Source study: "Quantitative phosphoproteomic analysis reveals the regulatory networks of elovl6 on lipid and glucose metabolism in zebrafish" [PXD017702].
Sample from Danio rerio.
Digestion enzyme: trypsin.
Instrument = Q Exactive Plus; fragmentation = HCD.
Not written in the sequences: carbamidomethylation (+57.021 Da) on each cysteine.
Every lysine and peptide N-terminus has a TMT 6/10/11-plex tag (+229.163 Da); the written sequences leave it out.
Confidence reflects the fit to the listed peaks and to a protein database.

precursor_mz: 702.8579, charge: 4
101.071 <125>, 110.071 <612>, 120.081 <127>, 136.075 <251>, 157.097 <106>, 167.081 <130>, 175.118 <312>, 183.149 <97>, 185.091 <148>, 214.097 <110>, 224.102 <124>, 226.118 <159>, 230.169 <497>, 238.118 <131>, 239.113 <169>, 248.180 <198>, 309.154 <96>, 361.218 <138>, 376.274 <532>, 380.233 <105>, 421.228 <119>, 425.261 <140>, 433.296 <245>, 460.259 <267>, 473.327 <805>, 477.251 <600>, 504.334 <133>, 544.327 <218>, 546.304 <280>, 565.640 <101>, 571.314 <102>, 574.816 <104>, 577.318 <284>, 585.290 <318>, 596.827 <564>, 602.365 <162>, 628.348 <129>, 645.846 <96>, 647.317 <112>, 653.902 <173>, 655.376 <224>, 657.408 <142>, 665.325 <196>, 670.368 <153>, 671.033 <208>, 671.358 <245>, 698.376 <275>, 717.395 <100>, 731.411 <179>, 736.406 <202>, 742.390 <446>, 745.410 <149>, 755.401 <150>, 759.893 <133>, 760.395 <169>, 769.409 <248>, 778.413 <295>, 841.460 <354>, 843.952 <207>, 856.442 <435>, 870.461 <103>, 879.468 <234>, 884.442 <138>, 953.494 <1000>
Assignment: TEPANVIHTPLSQS(ph)APSALCHIR
Probability: 0.55
Other contenders: TEPANVIHTPLS(ph)QSAPSALCHIR (prob. 0.40)
The site of the modification is ambiguous.
Source protein: Zinc finger protein 704 isoform X1 (slc2a4rg, A0A8M2B8U4)
Position in protein: 345-367
Precursor neutral mass: 2807.402 Da
Fragment matches, taking the likeliest candidate:
- 101.071: imm. Q
- 110.071: imm. H
- 157.097: int PS-28
- 167.081: int PS-18
- 175.118: y1
- 185.091: int PS
- 230.169: cleaved tag
- 239.113: int HT
- 425.261: y3
- 460.259: b2
- 477.251: y8^2
- 546.304: b8^2
- 585.290: y4
- 596.827: b9^2
- 628.348: b4
- 698.376: y5
- 736.406: b12-18^2
- 742.390: b5
- 745.410: b12^2
- 759.893: y14-98^2
- 760.395: y14-98^2+i
- 769.409: y6
- 841.460: b6
- 843.952: b14-98^2
- 856.442: y7
- 879.468: b15-98^2
- 953.494: y8